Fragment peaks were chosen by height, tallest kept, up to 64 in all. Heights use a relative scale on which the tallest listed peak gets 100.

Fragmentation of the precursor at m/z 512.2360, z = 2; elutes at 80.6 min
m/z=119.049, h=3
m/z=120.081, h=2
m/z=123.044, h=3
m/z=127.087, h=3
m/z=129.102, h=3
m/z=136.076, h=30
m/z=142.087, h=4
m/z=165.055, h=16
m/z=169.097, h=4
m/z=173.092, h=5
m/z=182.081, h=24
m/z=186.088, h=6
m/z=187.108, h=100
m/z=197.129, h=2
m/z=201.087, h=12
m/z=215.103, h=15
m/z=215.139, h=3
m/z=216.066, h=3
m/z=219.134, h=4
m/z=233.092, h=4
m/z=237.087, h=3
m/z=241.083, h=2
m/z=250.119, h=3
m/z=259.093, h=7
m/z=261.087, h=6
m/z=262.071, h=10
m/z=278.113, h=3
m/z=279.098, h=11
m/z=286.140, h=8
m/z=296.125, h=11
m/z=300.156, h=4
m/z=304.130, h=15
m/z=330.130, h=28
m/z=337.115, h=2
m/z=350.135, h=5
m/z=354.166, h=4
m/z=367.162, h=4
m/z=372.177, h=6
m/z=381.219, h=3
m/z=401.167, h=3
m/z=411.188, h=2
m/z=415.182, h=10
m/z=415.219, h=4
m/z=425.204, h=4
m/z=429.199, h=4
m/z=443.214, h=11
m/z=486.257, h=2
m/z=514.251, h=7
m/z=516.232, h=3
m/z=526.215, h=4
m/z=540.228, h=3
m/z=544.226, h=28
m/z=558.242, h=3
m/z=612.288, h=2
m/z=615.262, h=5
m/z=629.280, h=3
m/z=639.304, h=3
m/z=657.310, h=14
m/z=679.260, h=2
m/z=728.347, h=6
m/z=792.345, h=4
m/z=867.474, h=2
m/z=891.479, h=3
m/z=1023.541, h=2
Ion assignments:
y1 +Y	182.08
y2 +N	296.13
y3 +A	367.16
b2 +DV	215.10
b3 +A	286.14
b4 +E	415.18
b5 +E	544.23
b6 +I	657.31
b7 +A	728.35
y2-H2O	278.11
y2-NH3	279.10
y3-NH3	350.14
y7-NH3	792.35
b5-H2O	526.22
b6-H2O	639.30
a2	187.11
a5	516.23
int AE-CO	173.09
int AN	186.09
int AE	201.09
int EE-H2O	241.08
int EE	259.09
int VAE	300.16
int AEE	330.13
int EEI-H2O	354.17
int EEI	372.18
int VAEE	429.20
int AEEI	443.21
imm. Y	136.08
Shortlist:
* DVAEEIANY | 0.99
Chemical formula: C44H66N10O18 | Theoretical neutral mass: 1022.4557 Da | Mass error: +1.7 ppm | Neutral mass: 1022.457 Da | Order not fixed by the main ion series: D1-V2

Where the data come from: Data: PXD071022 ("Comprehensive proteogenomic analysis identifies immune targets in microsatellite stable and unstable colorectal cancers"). Source species: Homo sapiens. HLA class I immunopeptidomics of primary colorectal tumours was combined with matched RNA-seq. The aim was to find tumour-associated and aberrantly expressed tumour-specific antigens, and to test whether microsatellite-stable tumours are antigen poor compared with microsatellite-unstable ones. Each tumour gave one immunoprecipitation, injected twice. Sample conditions: material: primary tumor tissue (colon); clinical group: colorectal adenocarcinoma; extract: HLA class I peptides (W6/32 immunoprecipitation). Enzyme field: none; sample not digested. Instrument used: Orbitrap Ascend.